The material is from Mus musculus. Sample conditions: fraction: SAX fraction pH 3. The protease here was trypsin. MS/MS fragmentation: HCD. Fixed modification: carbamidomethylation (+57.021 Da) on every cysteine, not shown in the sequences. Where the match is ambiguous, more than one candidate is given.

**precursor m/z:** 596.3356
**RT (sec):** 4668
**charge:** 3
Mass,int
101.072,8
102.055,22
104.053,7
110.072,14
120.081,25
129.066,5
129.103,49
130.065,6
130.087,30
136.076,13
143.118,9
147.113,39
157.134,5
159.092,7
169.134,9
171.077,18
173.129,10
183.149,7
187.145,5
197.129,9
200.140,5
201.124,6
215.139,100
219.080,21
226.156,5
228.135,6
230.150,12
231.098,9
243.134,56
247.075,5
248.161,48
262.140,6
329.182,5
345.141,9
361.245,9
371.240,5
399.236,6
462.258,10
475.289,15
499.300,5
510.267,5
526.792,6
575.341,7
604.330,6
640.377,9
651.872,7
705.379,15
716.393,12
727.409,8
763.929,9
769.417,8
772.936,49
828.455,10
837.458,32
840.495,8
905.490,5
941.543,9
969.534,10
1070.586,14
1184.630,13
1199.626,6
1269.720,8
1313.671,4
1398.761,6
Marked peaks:
147.113  y(1)
248.161  y(2)
361.245  y(3)
475.289  y(4)
604.330  y(5)
705.379  y(6)
905.490  y(8)
651.872  y(11) 2+
716.393  y(12) 2+
772.936  y(13) 2+
837.458  y(14) 2+
243.134  b(2)
969.534  b(8)
129.103  y(1)-H2O
130.087  y(1)-NH3
230.150  y(2)-H2O
763.929  y(13)-H2O 2+
828.455  y(14)-H2O 2+
215.139  a(2)
941.543  a(8)
173.129  int(SL-CO)
200.140  int(NL-CO)
201.124  int(SL)
228.135  int(NL)
231.098  int(TE)
329.182  int(LQS)
345.141  int(TEN)
399.236  int(IER)
101.072  immonium Q
102.055  immonium E
Top hit: IEIERLQSLTENLTK
Assignment confidence: high, 99%
Not ruled out: none
PTMs: none
Elemental formula: C77H135N21O27
Theoretical neutral mass: 1785.9836 Da
Backbone bonds with an ion: 12 of 14
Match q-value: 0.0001
Species: Mus musculus
Neutral mass: 1785.985 Da
Stretches of unproven order: R5-Q7